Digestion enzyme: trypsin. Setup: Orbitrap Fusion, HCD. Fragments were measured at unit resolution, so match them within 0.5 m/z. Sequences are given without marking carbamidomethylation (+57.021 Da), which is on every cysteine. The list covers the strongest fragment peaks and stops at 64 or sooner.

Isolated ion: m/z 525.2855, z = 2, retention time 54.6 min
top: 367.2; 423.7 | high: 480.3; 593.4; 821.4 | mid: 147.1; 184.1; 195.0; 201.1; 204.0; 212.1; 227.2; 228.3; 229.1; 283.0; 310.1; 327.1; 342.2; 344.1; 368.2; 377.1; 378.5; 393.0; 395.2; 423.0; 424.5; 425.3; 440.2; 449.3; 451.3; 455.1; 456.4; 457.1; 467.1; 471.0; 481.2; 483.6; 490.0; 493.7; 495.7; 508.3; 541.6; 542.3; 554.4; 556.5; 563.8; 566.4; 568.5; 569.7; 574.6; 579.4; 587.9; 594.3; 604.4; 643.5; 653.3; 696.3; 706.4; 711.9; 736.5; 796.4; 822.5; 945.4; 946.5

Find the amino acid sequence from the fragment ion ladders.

The 2+ precursor at m/z 525.2855 corresponds to a neutral mass of 1048.556 Da.

y ions in order from the C-terminus, measured from water plus a proton (19.018):
y1 147.1: +128.1 = K/Q
y2 204.0: +56.9 = G
y3 367.2: +163.2 = Y
y4 480.3: +113.1 = L/I
y5 593.4: +113.1 = L/I
y6 706.4: +113.0 = L/I
y7 821.4: +115.0 = D
Between the last y ion and the whole peptide (MH+): 228.2 = tentatively D + L/I, or E + V, or M + P, or N + N, order unknown

Series: b; read from: N-terminus; start: a proton (1.007):
b2 229.1: +228.1 = tentatively D + L/I, or E + V, or M + P, or N + N, order unknown
b3 344.1: +115.0 = D
b4 457.1: +113.0 = L/I

The steps fix [228.1]DLLLYG(K/Q), where a mass stands for residues that they leave open. I and L are not distinguished.

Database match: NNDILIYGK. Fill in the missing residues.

NN weighs 228.086, for the gap of 228.1.
The peptide's calculated mass is 1048.555 Da.

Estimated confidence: 0.99
Fragment assignments: {"y1 +K": 147.1, "y2 +G": 204.0, "y3 +Y": 367.2, "y4 +I": 480.3, "y5 +L": 593.4, "y6 +I": 706.4, "y7 +D": 821.4, "b2 +NN": 229.1, "b3 +D": 344.1, "b4 +I": 457.1, "b2-NH3": 212.1, "b3-NH3": 327.1, "b4-NH3": 440.2, "a2": 201.1, "y3 isotope": 368.2, "y4 isotope": 481.2, "y5 isotope": 594.3, "y7 isotope": 822.5}